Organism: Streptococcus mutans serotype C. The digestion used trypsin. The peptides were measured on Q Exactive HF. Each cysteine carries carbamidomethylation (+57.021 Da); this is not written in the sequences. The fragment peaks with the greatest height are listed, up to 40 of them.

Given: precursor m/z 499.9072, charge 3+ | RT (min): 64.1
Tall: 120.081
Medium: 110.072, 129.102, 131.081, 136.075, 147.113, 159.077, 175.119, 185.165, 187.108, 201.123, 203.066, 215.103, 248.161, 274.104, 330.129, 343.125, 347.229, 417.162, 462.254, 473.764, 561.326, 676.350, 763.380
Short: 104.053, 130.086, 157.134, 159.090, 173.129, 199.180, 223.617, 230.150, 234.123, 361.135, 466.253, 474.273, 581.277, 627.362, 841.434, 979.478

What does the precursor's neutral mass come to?
Mass (neutral) 1496.700 Da, computed as (m/z − 1.00728) × 3.

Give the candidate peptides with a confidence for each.
  SADSINFSDVDVTK: confident

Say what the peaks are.
147.113 → y1+
248.161 → y2+
347.229 → y3+
462.254 → y4+
561.326 → y5+
676.350 → y6+
763.380 → y7+
159.077 → b2+
274.104 → b3+
361.135 → b4+
129.102 → y1-H2O+
130.086 → y1-NH3+
230.150 → y2-H2O+
343.125 → b4-H2O+
131.081 → a2+
173.129 → int. SI-CO
187.108 → int. DV-CO
201.123 → int. SI
203.066 → int. DS
215.103 → int. DV
330.129 → int. DVD
417.162 → int. SDVD
120.081 → imm. F

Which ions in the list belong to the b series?
b2, b3 and b4.

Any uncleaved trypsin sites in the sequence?
It has none.

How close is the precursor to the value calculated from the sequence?
Since the calculated m/z is 499.9071, the error works out to +0.2 ppm.